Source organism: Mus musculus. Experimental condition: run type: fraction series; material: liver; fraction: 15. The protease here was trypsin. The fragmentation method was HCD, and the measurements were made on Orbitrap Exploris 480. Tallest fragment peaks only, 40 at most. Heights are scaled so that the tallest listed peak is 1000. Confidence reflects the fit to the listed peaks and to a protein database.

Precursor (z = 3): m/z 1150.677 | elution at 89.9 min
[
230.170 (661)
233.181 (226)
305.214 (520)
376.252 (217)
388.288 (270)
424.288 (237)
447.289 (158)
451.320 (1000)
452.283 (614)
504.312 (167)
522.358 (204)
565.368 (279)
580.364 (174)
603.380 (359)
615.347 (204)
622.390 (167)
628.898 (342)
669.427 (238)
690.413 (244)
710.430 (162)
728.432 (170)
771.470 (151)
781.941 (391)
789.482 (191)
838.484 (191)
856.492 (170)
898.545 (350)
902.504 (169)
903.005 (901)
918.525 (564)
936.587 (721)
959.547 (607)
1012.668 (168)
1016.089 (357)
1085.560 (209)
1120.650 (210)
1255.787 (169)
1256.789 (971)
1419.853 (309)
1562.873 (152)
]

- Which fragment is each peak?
  y1 451.320, y2 580.364, y3 1012.668, y5 1256.789, y5 2+ 628.898, y6 1419.853, y6 2+ 710.430, b1 452.283, b2 565.368, b3 622.390, b8 1562.873, b8 2+ 781.941, b9 2+ 838.484, b10 2+ 903.005, b11 2+ 959.547, b12 2+ 1016.089, a1 424.288, cleaved tag 305.214

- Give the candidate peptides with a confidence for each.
  - [TMTpro]-FLGYTEK[TMTpro]DLELLYPFK[TMTpro]EK[TMTpro] [almost certain]